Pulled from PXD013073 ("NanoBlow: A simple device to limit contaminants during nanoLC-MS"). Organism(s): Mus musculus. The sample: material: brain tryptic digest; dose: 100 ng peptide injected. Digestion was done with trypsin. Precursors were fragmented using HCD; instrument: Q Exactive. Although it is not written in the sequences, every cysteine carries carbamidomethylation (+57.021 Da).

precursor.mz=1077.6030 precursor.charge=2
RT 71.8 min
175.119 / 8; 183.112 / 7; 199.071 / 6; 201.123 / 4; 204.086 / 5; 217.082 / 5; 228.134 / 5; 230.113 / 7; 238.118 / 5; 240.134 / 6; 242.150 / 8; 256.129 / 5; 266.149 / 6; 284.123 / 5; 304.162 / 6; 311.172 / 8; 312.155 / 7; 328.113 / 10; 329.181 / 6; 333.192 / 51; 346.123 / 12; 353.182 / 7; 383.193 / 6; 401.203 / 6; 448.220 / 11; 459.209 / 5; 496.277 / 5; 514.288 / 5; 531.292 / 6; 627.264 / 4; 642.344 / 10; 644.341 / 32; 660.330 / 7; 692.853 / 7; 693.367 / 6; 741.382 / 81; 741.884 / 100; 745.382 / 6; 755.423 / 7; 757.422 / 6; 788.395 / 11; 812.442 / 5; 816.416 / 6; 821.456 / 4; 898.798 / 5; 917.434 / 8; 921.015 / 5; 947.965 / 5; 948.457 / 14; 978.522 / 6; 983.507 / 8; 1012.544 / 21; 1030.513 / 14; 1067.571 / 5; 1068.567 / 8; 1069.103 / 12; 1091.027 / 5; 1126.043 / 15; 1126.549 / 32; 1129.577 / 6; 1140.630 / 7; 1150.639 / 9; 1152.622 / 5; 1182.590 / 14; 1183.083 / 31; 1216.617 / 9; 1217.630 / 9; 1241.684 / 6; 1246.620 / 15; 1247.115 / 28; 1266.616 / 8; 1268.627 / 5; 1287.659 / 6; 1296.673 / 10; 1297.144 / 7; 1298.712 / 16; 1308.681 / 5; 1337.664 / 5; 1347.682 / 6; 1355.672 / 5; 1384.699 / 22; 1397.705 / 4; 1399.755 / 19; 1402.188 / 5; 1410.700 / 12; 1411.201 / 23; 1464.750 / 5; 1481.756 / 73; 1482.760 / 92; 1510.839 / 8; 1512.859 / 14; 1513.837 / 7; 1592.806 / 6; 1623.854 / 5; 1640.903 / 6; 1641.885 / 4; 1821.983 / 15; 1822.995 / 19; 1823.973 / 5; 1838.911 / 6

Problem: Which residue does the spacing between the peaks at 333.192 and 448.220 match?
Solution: It works out to 115.028, which fits aspartate (D) (residue mass 115.027).

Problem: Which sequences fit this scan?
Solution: VVDSLQLTGTKPVATPVDWK, probability 0.99

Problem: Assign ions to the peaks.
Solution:
y2 333.192
y5 644.341
y9 1012.544
y17-18 1822.995
y13 1399.755
y12 1298.712
b18 1821.983
y14 1512.859
y3 448.220
b6 642.344
b15 1510.839
int. SLQ-18 311.172
int. PVD 312.155
y10 1140.630
b7 755.423
int. SLQ 329.181
y6 745.382
y18^2 978.522
b4-18 383.193
b4 401.203
y11 1241.684
y7 816.416
y15 1640.903
b5 514.288
b5-18 496.277
y17-17 1823.973
y17^2 921.015
y15-17 1623.854
y15-17^2 812.442

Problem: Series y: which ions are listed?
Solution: y2, y3, y5, y6, y7, y9, y10, y11, y12, y13, y14, y15, y17 and y18.

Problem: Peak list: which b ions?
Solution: b4, b5, b6, b7, b15 and b18.

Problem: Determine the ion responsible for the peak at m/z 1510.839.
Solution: Identity of m/z 1510.839: b15 - the first 15 residues (VVDSLQLTGTKPVAT), charge 1+.